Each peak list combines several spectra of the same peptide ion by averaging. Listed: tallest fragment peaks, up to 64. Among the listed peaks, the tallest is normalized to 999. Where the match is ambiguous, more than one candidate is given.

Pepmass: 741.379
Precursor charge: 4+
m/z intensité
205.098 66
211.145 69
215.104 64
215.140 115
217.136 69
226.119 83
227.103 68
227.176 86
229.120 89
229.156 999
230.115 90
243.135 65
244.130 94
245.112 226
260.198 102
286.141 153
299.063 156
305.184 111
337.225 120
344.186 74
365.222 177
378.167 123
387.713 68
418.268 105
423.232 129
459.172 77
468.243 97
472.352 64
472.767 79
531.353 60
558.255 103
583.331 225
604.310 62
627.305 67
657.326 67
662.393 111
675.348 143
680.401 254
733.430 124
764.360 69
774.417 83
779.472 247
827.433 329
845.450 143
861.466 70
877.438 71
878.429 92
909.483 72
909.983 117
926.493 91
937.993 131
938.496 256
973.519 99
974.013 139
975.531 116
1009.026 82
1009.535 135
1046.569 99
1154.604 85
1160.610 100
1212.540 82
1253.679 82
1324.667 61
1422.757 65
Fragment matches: 305.18 = y3 +GTK, 418.27 = y4 +L, 531.35 = y5 +I, 662.39 = y6 +M, 733.43 = y7 +A, 975.53 = y9 +NQ, 1046.57 = y10 +A, 1160.61 = y11 +N, 286.14 = b3 +DAV
Peptide: DAVTSAQAQLDVAIQQYNANQAMILGTK [0.90]
Modified residues: none; Explained intensity: 12%; Protein: Multidrug export protein EmrA (emrA, P27303); Position in protein: 165-192; Organism: Escherichia coli; Residues whose order the peaks leave open: D1-V3, T4-Y17, N20-Q21, G26-K28

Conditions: In terms of species, the sample is from Escherichia coli. These are HCD spectra.